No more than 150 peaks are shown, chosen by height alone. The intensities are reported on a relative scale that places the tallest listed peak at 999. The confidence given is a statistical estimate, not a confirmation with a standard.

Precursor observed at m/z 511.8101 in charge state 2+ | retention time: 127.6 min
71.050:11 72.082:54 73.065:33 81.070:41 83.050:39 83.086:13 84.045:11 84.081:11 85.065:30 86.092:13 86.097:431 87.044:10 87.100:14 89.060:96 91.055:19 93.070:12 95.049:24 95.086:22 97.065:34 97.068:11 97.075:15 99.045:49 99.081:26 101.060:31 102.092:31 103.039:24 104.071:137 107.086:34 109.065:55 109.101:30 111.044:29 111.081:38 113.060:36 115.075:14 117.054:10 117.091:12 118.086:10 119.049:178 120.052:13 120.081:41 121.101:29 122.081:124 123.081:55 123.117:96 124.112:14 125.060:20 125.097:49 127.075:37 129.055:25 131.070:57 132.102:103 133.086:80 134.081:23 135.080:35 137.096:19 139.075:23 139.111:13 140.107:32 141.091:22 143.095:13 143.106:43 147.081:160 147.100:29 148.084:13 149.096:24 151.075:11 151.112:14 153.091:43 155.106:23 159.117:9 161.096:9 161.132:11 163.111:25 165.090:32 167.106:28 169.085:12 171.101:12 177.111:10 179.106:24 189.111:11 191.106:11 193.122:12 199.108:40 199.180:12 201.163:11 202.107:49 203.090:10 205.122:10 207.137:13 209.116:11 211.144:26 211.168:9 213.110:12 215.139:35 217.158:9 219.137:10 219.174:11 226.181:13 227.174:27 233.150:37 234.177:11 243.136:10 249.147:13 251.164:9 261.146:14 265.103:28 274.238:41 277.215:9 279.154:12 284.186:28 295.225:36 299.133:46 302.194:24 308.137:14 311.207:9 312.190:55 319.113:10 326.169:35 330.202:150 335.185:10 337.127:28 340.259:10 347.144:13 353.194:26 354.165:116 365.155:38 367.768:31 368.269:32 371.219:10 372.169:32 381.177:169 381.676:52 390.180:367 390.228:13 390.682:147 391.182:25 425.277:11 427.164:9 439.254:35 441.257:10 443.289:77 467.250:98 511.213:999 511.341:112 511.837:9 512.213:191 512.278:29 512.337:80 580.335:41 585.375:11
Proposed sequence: (pyro)-QEILILPTI (99%)
PTMs: cyclisation to pyroglutamate on the N-terminus | Calculated monoisotopic mass: 1021.6059 Da | Matched intensity: 18% | Organism: Homo sapiens | Precursor neutral mass: 1021.606 Da
Explained peaks: Imm-L/I = 86.097; y3 = 330.202; b3 = 354.165; y1 = 132.102; b4 = 467.250; y4 = 443.289; y3-H2O = 312.190; b5 = 580.335; y2 = 233.150; a3 = 326.169; y2-H2O = 215.139; a4 = 439.254; Imm-L/I isotope = 87.100; y4-H2O = 425.277; a1 = 84.045; int ILI = 340.259

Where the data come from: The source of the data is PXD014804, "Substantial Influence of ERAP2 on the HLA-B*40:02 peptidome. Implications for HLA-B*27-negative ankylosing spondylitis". Source species: Homo sapiens. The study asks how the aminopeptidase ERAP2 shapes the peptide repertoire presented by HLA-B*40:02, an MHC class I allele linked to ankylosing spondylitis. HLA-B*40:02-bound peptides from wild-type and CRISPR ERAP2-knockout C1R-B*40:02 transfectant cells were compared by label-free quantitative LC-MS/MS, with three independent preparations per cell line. Experimental condition: strain: HMy2.C1R transfected with HLA-B*40:02; material: B lymphoblastoid cells; extract: HLA class I-bound peptides (W6/32 immunoaffinity, acid elution). Which protease was used? None; the peptides were measured undigested. The peptide ions were fragmented by HCD; the mass spectrometer was Q Exactive.